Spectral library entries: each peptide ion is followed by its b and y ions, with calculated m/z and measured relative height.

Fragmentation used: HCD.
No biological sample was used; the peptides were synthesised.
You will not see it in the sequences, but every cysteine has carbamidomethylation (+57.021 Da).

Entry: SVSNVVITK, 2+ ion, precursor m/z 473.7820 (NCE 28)
1) 147.1128 ... 3 "y(1)"
2) 187.1077 ... 24 "b(2)"
3) 248.1605 ... 8 "y(2)"
4) 274.1397 ... 2 "b(3)"
5) 361.2445 ... 11 "y(3)"
6) 380.7318 ... 1 "y(7)^2+"
7) 388.1827 ... 1 "b(4)"
8) 430.2660 ... 1 "y(8)^2+"
9) 460.3130 ... 9 "y(4)"
10) 487.2511 ... 1 "b(5)"
11) 559.3813 ... 5 "y(5)"
12) 586.3195 ... 1 "b(6)"
13) 673.4243 ... 8 "y(6)"
14) 760.4564 ... 100 "y(7)"
15) 859.5247 ... 1 "y(8)"

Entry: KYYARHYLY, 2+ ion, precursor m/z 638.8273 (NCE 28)
1) 182.0812 ... 4 "y(1)"
2) 292.1656 ... 8 "b(2)"
3) 295.1652 ... 10 "y(2)"
4) 410.2166 ... 4 "b(6)^2+"
5) 455.2289 ... 3 "b(3)"
6) 458.2286 ... 2 "y(3)"
7) 491.7483 ... 42 "b(7)^2+"
8) 493.2481 ... 5 "y(7)^2+"
9) 526.2660 ... 3 "b(4)"
10) 548.2903 ... 100 "b(8)^2+"
11) 574.7798 ... 13 "y(8)^2+"
12) 595.2875 ... 5 "y(4)"
13) 682.3671 ... 6 "b(5)"
14) 751.3886 ... 7 "y(5)"
15) 819.4260 ... 12 "b(6)"
16) 822.4257 ... 19 "y(6)"
17) 982.4894 ... 12 "b(7)"
18) 985.4890 ... 78 "y(7)"
19) 1095.5735 ... 3 "b(8)"
20) 1148.5524 ... 60 "y(8)"

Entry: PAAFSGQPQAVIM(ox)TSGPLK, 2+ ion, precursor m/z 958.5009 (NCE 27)
1) 147.1128 ... 14 "y(1)"
2) 169.0972 ... 18 "b(2)"
3) 240.1343 ... 32 "b(3)"
4) 387.2027 ... 14 "b(4)"
5) 474.2347 ... 25 "b(5)"
6) 501.3031 ... 9 "y(5)"
7) 531.2562 ... 10 "b(6)"
8) 659.3148 ... 66 "b(7)"
9) 749.3862 ... 13 "y(7)"
10) 862.4703 ... 24 "y(8)"
11) 1032.5758 ... 10 "y(10)"
12) 1054.5316 ... 13 "b(11)"
13) 1257.6871 ... 100 "y(12)"
14) 1385.7457 ... 9 "y(13)"
15) 1442.7672 ... 12 "y(14)"
16) 1529.7992 ... 14 "y(15)"

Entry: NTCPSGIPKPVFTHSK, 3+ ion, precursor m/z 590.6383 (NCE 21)
1) 147.1128 ... 2 "y(1)"
2) 216.0979 ... 21 "b(2)"
3) 376.1285 ... 13 "b(3)"
4) 408.2242 ... 2 "y(7)^2+"
5) 520.7980 ... 2 "y(9)^2+"
6) 576.2975 ... 2 "b(11)^2+"
7) 697.8932 ... 100 "y(13)^2+"
8) 777.9085 ... 86 "y(14)^2+"
9) 815.4410 ... 5 "y(7)"
10) 1040.5887 ... 1 "y(9)"

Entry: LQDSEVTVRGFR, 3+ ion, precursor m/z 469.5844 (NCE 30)
1) 175.1190 ... 5 "y(1)"
2) 242.1499 ... 9 "b(2)"
3) 322.1874 ... 1 "y(2)"
4) 357.1768 ... 2 "b(3)"
5) 368.2166 ... 4 "y(6)^2+"
6) 379.2088 ... 2 "y(3)"
7) 417.7509 ... 5 "y(7)^2+"
8) 482.2722 ... 3 "y(8)^2+"
9) 525.7881 ... 23 "y(9)^2+"
10) 583.3016 ... 100 "y(10)^2+"
11) 647.3309 ... 32 "y(11)^2+"

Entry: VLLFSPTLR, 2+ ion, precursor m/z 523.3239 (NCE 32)
1) 175.1190 ... 7 "y(1)"
2) 213.1598 ... 100 "b(2)"
3) 243.6554 ... 3 "y(4)^2+"
4) 287.1714 ... 2 "y(5)^2+"
5) 288.2030 ... 1 "y(2)"
6) 326.2438 ... 14 "b(3)"
7) 360.7056 ... 1 "y(6)^2+"
8) 389.2507 ... 1 "y(3)"
9) 417.2476 ... 1 "y(7)^2+"
10) 473.3122 ... 1 "b(4)"
11) 473.7896 ... 1 "y(8)^2+"
12) 486.3035 ... 26 "y(4)"
13) 560.3442 ... 1 "b(5)"
14) 573.3355 ... 59 "y(5)"
15) 720.4039 ... 84 "y(6)"
16) 833.4880 ... 85 "y(7)"
17) 946.5720 ... 7 "y(8)"

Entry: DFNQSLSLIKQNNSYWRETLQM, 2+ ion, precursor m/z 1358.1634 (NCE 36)
1) 263.1026 ... 54 "b(2)"
2) 278.1169 ... 19 "y(2)"
3) 377.1456 ... 66 "b(3)"
4) 391.2010 ... 4 "y(3)"
5) 505.2041 ... 77 "b(4)"
6) 592.2361 ... 100 "b(5)"
7) 705.3203 ... 44 "b(6)"
8) 777.3923 ... 62 "y(6)"
9) 792.3522 ... 39 "b(7)"
10) 849.4069 ... 15 "y(13)^2+"
11) 905.4363 ... 25 "b(8)"
12) 905.9489 ... 9 "y(14)^2+"
13) 962.4909 ... 8 "y(15)^2+"
14) 963.4717 ... 51 "y(7)"
15) 1006.0069 ... 20 "y(16)^2+"
16) 1018.5204 ... 19 "b(9)"
17) 1048.0214 ... 11 "b(17)^2+"
18) 1062.5490 ... 7 "y(17)^2+"
19) 1106.0649 ... 19 "y(18)^2+"
20) 1112.5427 ... 14 "b(18)^2+"
21) 1126.5350 ... 25 "y(8)"
22) 1163.0665 ... 19 "b(19)^2+"
23) 1170.0942 ... 7 "y(19)^2+"
24) 1213.5670 ... 51 "y(9)"
25) 1219.6086 ... 19 "b(20)^2+"
26) 1227.1157 ... 11 "y(20)^2+"
27) 1274.6740 ... 19 "b(11)"
28) 1283.6378 ... 21 "b(21)^2+"
29) 1300.6499 ... 18 "y(21)^2+"
30) 1327.6100 ... 23 "y(10)"
31) 1441.6528 ... 34 "y(11)"
32) 1569.7114 ... 16 "y(12)"
33) 1697.8064 ... 5 "y(13)"

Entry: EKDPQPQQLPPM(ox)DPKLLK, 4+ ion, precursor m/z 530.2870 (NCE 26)
1) 147.1128 ... 8 "y(1)"
2) 260.1969 ... 3 "y(2)"
3) 299.7180 ... 10 "y(5)^2+"
4) 352.2037 ... 2 "y(9)^3+"
5) 373.1718 ... 5 "b(3)"
6) 412.2009 ... 5 "b(7)^2+"
7) 476.2302 ... 3 "b(8)^2+"
8) 479.2755 ... 4 "y(8)^2+"
9) 507.6217 ... 36 "y(13)^3+"
10) 527.8019 ... 100 "y(9)^2+"
11) 532.7722 ... 3 "b(9)^2+"
12) 584.3439 ... 15 "y(10)^2+"
13) 598.2831 ... 13 "b(5)"
14) 598.4286 ... 8 "y(5)"
15) 648.3732 ... 11 "y(11)^2+"
16) 712.4025 ... 2 "y(12)^2+"
17) 713.4556 ... 3 "y(6)"
18) 760.9289 ... 8 "y(13)^2+"
19) 951.4531 ... 2 "b(8)"
20) 957.5438 ... 5 "y(8)"
21) 1054.5966 ... 9 "y(9)"